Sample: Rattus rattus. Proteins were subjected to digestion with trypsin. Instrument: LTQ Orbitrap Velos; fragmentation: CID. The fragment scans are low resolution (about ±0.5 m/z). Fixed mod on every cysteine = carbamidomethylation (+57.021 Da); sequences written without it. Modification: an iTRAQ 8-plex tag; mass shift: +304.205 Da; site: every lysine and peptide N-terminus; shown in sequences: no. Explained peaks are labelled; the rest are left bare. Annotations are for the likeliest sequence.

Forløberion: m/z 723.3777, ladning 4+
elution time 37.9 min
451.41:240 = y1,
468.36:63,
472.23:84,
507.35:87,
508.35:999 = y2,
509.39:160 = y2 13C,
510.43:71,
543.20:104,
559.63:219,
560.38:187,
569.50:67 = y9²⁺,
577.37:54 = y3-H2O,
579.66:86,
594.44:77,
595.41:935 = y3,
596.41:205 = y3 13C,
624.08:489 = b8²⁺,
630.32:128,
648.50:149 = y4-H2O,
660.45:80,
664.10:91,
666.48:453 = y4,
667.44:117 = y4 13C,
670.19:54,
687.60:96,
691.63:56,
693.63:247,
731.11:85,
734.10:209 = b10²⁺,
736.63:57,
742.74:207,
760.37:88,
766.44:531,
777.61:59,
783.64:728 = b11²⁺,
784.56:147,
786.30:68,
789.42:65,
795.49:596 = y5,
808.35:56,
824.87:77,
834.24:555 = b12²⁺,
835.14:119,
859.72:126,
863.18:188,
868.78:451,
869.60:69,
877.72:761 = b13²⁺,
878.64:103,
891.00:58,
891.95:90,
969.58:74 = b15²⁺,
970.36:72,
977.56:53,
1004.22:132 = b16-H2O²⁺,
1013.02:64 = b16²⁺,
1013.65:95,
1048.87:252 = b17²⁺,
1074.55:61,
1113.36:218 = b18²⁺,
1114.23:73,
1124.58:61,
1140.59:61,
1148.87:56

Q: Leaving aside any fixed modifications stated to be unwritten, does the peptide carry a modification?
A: No, none.

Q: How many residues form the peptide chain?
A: It contains 22 residues.

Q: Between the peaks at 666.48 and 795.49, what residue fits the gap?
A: Gap 129.01: glutamate (E), residue mass 129.04.

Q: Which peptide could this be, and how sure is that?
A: RQDSDLVQYGVTSPSSAEASGK
Confidence in the match: near certain

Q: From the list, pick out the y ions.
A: y1, y2, y3, y4, y5 and y9.

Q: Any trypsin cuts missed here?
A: 1 found, after R1.

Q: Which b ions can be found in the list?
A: b8, b10, b11, b12, b13, b15, b16, b17 and b18.